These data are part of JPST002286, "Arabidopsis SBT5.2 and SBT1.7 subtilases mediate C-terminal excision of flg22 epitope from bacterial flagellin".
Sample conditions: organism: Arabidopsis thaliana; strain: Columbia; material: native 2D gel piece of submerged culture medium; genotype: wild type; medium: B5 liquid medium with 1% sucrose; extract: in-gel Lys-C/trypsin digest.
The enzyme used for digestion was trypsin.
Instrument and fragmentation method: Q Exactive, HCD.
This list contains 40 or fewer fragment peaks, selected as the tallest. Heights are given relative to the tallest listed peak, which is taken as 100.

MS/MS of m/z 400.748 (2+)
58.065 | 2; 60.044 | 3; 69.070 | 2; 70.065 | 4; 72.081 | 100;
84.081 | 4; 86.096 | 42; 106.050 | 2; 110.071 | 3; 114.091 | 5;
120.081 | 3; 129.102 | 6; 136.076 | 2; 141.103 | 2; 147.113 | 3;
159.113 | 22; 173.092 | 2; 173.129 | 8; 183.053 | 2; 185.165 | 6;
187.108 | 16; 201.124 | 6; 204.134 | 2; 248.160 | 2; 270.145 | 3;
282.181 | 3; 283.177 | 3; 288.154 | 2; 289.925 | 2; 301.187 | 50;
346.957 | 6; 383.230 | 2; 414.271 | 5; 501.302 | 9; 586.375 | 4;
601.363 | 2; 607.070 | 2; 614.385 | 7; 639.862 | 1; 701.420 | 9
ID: VSLSLPGK 99%
Modifications: none
Monoisotopic mass: 799.4804 Da
Matched intensity: 86%
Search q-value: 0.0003
Peak identities: 60.044 = immonium S, 70.065 = immonium P, 72.081 = immonium V, 84.081 = immonium K-NH3, 86.096 = immonium L/I, 129.102 = y1-H2O, 147.113 = y1, 159.113 = a2, 173.129 = internal-SL-CO, 187.108 = b2, 201.124 = internal-SL, 204.134 = y2, 270.145 = internal-SLS-H2O, 282.181 = b3-H2O, 283.177 = y3-H2O, 288.154 = internal-SLS, 301.187 = y3, 414.271 = y4, 501.302 = y5, 614.385 = y6, 701.420 = y7